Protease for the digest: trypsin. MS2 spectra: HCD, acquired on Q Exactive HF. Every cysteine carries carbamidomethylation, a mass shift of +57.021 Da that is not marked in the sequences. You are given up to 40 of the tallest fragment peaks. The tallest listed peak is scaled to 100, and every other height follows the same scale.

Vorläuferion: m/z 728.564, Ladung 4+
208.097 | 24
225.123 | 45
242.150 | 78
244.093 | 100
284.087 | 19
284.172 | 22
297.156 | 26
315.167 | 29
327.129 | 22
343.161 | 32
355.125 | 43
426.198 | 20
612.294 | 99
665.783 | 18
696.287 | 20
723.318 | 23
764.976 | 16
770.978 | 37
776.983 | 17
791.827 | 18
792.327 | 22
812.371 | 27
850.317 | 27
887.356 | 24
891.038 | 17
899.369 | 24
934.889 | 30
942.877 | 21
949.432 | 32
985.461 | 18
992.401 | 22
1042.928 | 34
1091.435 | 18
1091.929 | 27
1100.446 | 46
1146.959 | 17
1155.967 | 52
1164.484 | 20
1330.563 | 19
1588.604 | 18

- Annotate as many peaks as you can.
  284.172 y2, 612.294 y5, 812.371 y7, 949.432 y8, 1330.563 y11, 665.783 y11^2+, 791.827 y13^2+, 899.369 y15^2+, 934.889 y16^2+, 992.401 y17^2+, 1042.928 y18^2+, 1100.446 y19^2+, 242.150 b2, 723.318 y6-H2O, 1091.435 y19-H2O^2+, 1091.929 y19-NH3^2+, 1155.967 y20-NH3^2+, 225.123 b2-NH3, 244.093 int QD, 343.161 int VQD, 792.327 y13^2+ M+1

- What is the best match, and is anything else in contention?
  #1 LQGDAVQDTDASQHDHEDHAEPACHK (99%)

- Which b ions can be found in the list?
  b2.